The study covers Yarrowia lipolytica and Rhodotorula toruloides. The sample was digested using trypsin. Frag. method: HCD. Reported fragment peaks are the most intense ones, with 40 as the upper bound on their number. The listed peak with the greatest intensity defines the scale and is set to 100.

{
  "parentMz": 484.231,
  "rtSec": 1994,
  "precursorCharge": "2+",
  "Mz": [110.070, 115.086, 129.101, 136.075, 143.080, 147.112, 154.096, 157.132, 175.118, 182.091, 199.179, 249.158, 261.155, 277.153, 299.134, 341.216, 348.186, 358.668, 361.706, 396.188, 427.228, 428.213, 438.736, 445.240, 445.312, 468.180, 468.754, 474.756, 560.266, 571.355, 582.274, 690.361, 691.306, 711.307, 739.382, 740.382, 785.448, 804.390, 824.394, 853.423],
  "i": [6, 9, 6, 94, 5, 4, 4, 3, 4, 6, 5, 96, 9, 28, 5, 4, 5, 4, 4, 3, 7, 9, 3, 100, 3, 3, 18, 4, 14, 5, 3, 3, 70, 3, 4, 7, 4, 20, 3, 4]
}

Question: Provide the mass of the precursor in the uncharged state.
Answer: 966.447 Da, which is the difference m/z − 1.00728 multiplied by 2.

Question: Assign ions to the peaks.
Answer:
147.112 → y1 +K
261.155 → y2 +N
348.186 → y3 +S
445.240 → y4 +P
560.266 → y5 +D
691.306 → y6 +M
804.390 → y7 +L
277.153 → b2 +YL
129.101 → y1-18
427.228 → y4-18
428.213 → y4-17
249.158 → a2
299.134 → internal-PSN
136.075 → imm. Y

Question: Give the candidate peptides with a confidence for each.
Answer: YLMDPSNK 0.99

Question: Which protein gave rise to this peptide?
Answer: Mitochondrial metallochaperone Sco1 (Rt10032_c05g2460, A0A511KDK9, Rhodotorula toruloides), residues 243 to 250; the same sequence is also encoded elsewhere (other genes: 2).

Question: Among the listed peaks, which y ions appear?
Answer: y1, y2, y3, y4, y5, y6 and y7.